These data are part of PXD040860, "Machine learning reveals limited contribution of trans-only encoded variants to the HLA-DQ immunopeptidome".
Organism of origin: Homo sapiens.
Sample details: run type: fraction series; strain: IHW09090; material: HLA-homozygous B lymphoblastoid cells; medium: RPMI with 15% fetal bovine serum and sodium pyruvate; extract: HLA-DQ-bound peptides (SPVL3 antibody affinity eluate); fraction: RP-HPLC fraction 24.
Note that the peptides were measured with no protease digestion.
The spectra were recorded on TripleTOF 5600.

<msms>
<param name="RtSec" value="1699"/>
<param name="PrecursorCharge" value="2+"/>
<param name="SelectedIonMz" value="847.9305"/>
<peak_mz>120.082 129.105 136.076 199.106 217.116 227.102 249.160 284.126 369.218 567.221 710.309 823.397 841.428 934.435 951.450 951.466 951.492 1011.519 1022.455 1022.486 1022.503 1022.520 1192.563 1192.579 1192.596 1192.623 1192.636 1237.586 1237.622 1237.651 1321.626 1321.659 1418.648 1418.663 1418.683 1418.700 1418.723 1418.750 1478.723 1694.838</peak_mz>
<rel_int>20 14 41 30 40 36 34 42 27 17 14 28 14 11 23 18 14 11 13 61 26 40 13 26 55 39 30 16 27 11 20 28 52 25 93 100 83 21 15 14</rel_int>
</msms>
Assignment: LYPEGLAQLARADDY
Confidence in the match: high
Also possible: none found
Mods: none | Explained intensity: 32% | Cleavages seen: 7 of 14 | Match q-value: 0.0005 | Measured neutral mass: 1693.846 Da | Order taken from the database: L1-Y2, G5-L6, A10-Y15
Matched peaks: 1418.683: y13, 1022.486: y9, 1192.596: y11, 136.076: immonium Y, 249.160: a2, 823.397: y7, 951.450: y8, 1321.626: y12, 1694.838: prec, 710.309: y6, 934.435: y8-NH3